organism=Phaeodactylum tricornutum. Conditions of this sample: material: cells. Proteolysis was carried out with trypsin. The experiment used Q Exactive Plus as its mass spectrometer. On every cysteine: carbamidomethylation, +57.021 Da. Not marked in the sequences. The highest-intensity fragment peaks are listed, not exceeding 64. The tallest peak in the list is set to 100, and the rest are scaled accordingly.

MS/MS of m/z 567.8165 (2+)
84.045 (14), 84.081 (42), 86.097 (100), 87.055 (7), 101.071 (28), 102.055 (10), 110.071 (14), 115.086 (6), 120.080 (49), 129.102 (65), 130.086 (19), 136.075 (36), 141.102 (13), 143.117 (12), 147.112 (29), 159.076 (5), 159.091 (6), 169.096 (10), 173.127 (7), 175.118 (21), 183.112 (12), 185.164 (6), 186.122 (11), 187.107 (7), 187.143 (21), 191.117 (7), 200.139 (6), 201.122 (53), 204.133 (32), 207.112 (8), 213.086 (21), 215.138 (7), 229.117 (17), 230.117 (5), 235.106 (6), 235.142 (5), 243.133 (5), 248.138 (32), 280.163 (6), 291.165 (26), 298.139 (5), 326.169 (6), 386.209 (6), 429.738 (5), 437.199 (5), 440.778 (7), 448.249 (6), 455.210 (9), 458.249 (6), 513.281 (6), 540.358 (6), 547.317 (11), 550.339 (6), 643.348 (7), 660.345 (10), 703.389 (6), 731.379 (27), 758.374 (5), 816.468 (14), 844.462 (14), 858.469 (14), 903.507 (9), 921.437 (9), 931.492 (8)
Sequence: RNELFALSGK (0.99)
Formula: C50H83N15O15
Calculated mass: 1133.6193 Da
Matched intensity: 49%
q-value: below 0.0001
Explained peaks:
- 86.097: Imm-L/I
- 129.102: y1-H2O
- 120.080: Imm-F
- 84.081: Imm-K-NH3
- 204.133: y2
- 147.112: y1
- 731.379: b6
- 291.165: y3
- 130.086: y1-NH3
- 816.468: a7
- 84.045: Imm-E-H2O
- 844.462: b7
- 186.122: y2-H2O
- 660.345: b5
- 102.055: Imm-E
- 931.492: b8
- 87.055: Imm-N
- 187.107: y2-NH3
- 703.389: a6